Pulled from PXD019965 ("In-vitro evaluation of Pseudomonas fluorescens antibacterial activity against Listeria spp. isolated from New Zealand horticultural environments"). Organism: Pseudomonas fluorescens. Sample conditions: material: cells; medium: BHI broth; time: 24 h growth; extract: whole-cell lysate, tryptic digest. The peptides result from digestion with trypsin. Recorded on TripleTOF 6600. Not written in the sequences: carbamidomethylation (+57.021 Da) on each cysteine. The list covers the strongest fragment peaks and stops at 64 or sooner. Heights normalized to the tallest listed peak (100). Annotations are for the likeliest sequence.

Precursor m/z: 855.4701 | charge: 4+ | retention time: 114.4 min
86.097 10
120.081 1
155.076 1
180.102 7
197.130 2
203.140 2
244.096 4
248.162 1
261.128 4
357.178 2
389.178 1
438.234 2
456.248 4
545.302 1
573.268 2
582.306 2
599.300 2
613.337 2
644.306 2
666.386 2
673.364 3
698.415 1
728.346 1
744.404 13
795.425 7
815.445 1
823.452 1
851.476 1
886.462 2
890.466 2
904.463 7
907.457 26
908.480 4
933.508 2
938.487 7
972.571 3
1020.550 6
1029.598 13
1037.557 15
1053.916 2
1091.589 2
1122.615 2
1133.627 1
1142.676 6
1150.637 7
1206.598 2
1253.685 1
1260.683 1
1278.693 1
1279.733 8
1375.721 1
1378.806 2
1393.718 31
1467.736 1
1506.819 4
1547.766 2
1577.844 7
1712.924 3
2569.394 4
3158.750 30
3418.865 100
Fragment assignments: 248.162 -> y2 +TK; 972.571 -> y9; 1029.598 -> y10 +G; 1142.676 -> y11 +L; 1279.733 -> y12 +H; 1378.806 -> y13 +V; 3158.750 -> y30; 261.128 -> b2 +LM[Oxidation]; 389.178 -> b4 +GA; 1091.589 -> b31^3; 1506.819 -> y28-H2O^2; 197.130 -> b2-CH4SO; 1577.844 -> b30-NH3^2; 3418.865 -> precursor; 357.178 -> int DLQ; 86.097 -> imm L/I
Ranking:
- LM[Oxidation]GADCIISGVRPQIAQTIVHLGLDLQGVVTK	0.90
Modifications: oxidation on M2
Share of listed intensity explained: 50%
Backbone bonds with an ion: 9 of 31
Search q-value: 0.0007
Stretches of unproven order: L1-M2, G3-A4, D5-I19, L24-V30